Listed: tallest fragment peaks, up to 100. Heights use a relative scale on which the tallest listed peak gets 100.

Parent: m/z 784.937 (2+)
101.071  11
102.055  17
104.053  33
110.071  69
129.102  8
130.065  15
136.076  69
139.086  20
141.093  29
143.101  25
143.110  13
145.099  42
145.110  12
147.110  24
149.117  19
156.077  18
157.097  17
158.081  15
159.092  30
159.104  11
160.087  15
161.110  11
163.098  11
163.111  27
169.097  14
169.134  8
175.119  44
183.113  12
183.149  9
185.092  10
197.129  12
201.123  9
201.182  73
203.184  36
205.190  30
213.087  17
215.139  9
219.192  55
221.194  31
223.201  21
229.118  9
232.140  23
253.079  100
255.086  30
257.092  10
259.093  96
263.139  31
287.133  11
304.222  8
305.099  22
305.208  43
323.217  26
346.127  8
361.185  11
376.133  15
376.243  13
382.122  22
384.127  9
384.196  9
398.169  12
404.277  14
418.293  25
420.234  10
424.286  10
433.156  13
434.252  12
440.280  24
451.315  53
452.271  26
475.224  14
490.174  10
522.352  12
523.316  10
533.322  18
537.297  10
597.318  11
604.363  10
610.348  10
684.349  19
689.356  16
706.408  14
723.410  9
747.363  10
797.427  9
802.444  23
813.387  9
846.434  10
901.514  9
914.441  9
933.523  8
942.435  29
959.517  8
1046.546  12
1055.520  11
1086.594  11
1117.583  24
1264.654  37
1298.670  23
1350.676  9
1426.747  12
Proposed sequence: (+304.21)-FASIVTGVEEGR
Reliability: probable
Intensity explained: 9%; Bonds covered: 8 of 11; Measured neutral mass: 1567.859 Da; Peptide ends: one end was not made by the enzyme; Residues whose order the peaks leave open: T6-E9
Ion assignments:
175.119: y1
1117.583: y11
232.140: y2
102.055: E immonium
1046.546: y10
361.185: y3
747.363: y7
846.434: y8
523.316: b2
610.348: b3
424.286: a1
959.517: y9

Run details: The material is from Penaeus vannamei. Shrimp (Penaeus vannamei) were injected with dsRNA against interferon regulatory factor (PvIRF) or control EGFP dsRNA, then infected with white spot syndrome virus 12 h later. Hepatopancreas was collected 12 h after infection, pooled into three subgroups per group, and profiled by iTRAQ quantitative proteomics. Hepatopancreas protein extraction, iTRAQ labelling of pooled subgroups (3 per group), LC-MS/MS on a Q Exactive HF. Recorded for this sample: material: hepatopancreas; treatment: white spot syndrome virus infection; time: 12 h post infection. Digest: trypsin. MS instrument: Q Exactive HF.